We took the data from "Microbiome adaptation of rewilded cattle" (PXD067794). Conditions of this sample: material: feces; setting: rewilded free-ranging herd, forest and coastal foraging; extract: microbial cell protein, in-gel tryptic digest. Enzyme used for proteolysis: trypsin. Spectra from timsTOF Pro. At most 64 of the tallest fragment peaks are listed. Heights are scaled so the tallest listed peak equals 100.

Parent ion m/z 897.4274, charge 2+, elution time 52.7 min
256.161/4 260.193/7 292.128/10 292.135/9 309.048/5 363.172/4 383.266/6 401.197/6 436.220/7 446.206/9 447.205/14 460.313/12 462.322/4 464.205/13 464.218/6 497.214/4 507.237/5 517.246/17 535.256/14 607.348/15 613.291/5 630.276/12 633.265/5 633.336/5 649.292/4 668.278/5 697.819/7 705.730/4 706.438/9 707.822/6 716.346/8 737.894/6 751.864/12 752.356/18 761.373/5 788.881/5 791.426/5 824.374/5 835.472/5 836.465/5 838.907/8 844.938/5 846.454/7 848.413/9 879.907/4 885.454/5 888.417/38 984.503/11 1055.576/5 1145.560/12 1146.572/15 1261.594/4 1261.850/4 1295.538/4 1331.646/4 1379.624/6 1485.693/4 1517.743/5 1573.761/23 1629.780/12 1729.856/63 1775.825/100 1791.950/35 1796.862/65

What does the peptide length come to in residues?
Peptide length = 16 residues.

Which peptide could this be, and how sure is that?
YGAATANYM[Oxidation]EVM[Oxidation]SLLK (99%)

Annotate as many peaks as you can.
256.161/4 [?] 260.193/7 [y2] 292.128/10 [b3] 292.135/9 [?] 309.048/5 [?] 363.172/4 [?] 383.266/6 [?] 401.197/6 [?] 436.220/7 [a5] 446.206/9 [b5-H2O] 447.205/14 [?] 460.313/12 [y4] 462.322/4 [?] 464.205/13 [?] 464.218/6 [b5] 497.214/4 [?] 507.237/5 [?] 517.246/17 [b6-H2O] 535.256/14 [b6] 607.348/15 [y5] 613.291/5 [?] 630.276/12 [?] 633.265/5 [?] 633.336/5 [?] 649.292/4 [b7] 668.278/5 [?] 697.819/7 [?] 705.730/4 [?] 706.438/9 [?] 707.822/6 [?] 716.346/8 [y12++] 737.894/6 [?] 751.864/12 [y13++] 752.356/18 [?] 761.373/5 [?] 788.881/5 [?] 791.426/5 [?] 824.374/5 [?] 835.472/5 [?] 836.465/5 [?] 838.907/8 [?] 844.938/5 [?] 846.454/7 [?] 848.413/9 [?] 879.907/4 [?] 885.454/5 [?] 888.417/38 [prec-H2O++] 984.503/11 [?] 1055.576/5 [?] 1145.560/12 [y9] 1146.572/15 [y9 13C] 1261.594/4 [?] 1261.850/4 [?] 1295.538/4 [?] 1331.646/4 [?] 1379.624/6 [?] 1485.693/4 [y13-NH3] 1517.743/5 [?] 1573.761/23 [y14] 1629.780/12 [?] 1729.856/63 [?] 1775.825/100 [?] 1791.950/35 [?] 1796.862/65 [?]

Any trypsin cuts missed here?
None present.

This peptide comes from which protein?
Glycerol-3-phosphate dehydrogenase, mitochondrial (GPD2, A6QLU1), residues 239 to 254.

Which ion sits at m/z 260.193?
m/z 260.193 is identified as y2, representing the last 2 residues (LK), charge 1+.